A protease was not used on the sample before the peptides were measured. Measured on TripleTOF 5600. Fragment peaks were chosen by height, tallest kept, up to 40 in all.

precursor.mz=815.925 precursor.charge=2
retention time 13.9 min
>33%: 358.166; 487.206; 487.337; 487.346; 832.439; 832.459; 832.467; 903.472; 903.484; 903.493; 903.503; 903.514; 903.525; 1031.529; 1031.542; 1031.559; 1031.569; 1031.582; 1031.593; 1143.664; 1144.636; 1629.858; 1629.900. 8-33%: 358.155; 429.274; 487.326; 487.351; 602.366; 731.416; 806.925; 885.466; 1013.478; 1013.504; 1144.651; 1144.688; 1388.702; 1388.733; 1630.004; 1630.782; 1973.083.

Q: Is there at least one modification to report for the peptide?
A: No, there is none to report.

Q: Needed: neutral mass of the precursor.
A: M = (m/z − 1.00728) × 2 = 1629.835 Da.

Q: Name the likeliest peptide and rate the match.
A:
- LEDELQATEDAKLR | 99%

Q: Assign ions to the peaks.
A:
832.459  y7
487.337  y4
903.493  y8
1144.636  y10
487.206  b4
358.166  b3
1031.542  y9
806.925  prec-H2O++
731.416  y6
602.366  y5
1388.702  y12